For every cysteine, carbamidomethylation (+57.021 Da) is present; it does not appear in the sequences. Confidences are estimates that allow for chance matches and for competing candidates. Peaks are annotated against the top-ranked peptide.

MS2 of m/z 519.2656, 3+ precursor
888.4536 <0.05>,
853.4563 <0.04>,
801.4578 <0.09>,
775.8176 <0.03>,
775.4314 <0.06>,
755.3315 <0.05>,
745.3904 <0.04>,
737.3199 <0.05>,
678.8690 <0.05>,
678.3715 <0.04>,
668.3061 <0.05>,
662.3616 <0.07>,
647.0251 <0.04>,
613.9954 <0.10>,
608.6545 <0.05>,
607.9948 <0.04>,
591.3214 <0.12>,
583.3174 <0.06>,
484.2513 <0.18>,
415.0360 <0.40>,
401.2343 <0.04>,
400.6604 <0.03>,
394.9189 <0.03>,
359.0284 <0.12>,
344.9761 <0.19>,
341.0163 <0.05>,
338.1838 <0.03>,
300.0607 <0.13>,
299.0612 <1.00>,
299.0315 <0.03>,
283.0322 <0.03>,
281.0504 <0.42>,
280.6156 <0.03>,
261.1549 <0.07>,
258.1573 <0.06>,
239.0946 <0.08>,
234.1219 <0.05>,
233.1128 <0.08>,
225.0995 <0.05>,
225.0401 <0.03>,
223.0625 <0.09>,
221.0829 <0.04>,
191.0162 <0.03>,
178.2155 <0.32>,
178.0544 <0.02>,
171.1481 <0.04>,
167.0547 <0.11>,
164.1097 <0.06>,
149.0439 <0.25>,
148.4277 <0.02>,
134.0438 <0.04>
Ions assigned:
m/z 225.0995: b2
m/z 338.1838: b3
m/z 401.2343: y6++
m/z 591.3214: y4
m/z 668.3061: b6
m/z 737.3199: b7-H2O
m/z 755.3315: b7
m/z 801.4578: y6
Call: SHISDQSPLSSK[GG]R
Confidence: 90%
Modified residues: a diglycine remnant of ubiquitin on K12; Formula: C63H106N22O24; Monoisotopic mass: 1554.7750 Da; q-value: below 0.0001; Organism: Homo sapiens; Measured neutral mass: 1554.775 Da

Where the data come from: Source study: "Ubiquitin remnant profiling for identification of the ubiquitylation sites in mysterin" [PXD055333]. The sample derives from Homo sapiens. The study maps ubiquitylation sites in the ubiquitin ligase mysterin by ubiquitin remnant (K-ε-GG) profiling. HEK293T cells transiently expressed FLAG-tagged wild-type mysterin or its RING finger, RZ finger, ATPase, or combined mutants, or an empty mock control, each in duplicate. Conditions of this sample: strain: HEK293T; material: cells; genotype: mysterin RING finger mutant (H4014N) overexpression; extract: K-ε-GG ubiquitin remnant peptide enrichment. Proteins were cut into peptides with trypsin. Mass spectrometer Orbitrap Fusion Lumos, fragmentation HCD.